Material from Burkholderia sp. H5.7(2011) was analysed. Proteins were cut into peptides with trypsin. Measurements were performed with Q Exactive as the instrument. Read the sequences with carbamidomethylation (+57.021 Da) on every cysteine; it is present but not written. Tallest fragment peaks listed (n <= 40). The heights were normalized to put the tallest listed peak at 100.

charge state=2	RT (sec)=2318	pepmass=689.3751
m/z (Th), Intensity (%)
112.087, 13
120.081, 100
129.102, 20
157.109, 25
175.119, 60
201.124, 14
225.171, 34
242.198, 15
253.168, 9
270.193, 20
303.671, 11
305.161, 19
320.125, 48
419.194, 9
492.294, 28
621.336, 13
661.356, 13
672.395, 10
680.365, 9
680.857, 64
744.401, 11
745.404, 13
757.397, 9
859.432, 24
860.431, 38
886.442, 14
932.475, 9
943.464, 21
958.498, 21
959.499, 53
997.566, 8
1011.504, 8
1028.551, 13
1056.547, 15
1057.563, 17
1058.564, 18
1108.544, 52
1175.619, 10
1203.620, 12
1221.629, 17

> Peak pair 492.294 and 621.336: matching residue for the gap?
Peak-to-peak difference 129.042; matches glutamate (E), residue mass 129.043.

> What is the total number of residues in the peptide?
Length: 11 residues.

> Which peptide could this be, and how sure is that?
{"RIPFNEEGIFR": "strong"}

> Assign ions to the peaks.
  112.087 immonium R-NH3
  120.081 immonium F
  157.109 y_1-H2O+
  175.119 y_1+
  242.198 a_2+
  253.168 b_2-NH3+
  270.193 b_2+
  305.161 y_2-NH3+
  492.294 y_4+
  621.336 y_5+
  680.365 parent-H2O++
  680.857 parent-NH3++
  757.397 b_6+
  886.442 b_7+
  943.464 b_8+
  1028.551 a_9+
  1056.547 b_9+
  1108.544 y_9+
  1175.619 a_10+
  1203.620 b_10+
  1221.629 y_10+

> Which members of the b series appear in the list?
b2, b6, b7, b8, b9 and b10.

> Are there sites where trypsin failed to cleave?
Missed sites: 1, after R1.

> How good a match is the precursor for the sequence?
A theoretical m/z of 689.3673 puts the error at +11.3 ppm.